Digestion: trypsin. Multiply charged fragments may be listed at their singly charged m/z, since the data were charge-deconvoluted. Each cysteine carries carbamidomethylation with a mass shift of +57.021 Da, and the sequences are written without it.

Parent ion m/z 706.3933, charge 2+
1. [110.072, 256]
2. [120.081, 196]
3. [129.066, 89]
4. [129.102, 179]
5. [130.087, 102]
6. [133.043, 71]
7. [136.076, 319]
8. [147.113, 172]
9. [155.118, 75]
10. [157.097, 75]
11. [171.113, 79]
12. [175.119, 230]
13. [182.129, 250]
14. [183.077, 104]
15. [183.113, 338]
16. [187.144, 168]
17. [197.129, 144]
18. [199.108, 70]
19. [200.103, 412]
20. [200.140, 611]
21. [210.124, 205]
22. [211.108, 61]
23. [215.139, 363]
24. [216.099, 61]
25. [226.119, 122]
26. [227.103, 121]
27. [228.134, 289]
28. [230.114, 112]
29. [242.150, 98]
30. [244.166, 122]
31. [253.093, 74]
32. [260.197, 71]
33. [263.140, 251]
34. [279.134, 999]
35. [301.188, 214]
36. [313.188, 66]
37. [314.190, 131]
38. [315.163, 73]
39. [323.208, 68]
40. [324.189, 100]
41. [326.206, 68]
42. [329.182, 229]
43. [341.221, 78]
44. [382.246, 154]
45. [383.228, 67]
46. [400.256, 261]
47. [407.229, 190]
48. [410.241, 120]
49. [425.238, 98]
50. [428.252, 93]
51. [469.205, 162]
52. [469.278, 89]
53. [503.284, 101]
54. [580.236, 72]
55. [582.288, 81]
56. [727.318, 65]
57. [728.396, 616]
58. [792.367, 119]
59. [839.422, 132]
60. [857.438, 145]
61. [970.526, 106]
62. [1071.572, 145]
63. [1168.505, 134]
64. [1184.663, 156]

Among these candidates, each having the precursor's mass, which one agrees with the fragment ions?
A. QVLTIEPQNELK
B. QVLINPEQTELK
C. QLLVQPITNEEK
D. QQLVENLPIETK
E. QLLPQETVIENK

Answer: A

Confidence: 99%
Fragment assignments:
y1+ +K	147.113
y2+ +L	260.197
y4+ +NE	503.284
y6+ +PQ	728.396
y7+ +E	857.438
y8+ +I	970.526
y9+ +T	1071.572
y10+ +L	1184.663
b2+ +QV	228.134
b3+ +L	341.221
y1-H2O+	129.102
y1-NH3+	130.087
y7-H2O+	839.422
b2-H2O+	210.124
b2-NH3+	211.108
b3-H2O+	323.208
b3-NH3+	324.189
b4-NH3+	425.238
a2+	200.140
internal EPQN	469.205
internal PQNEL	582.288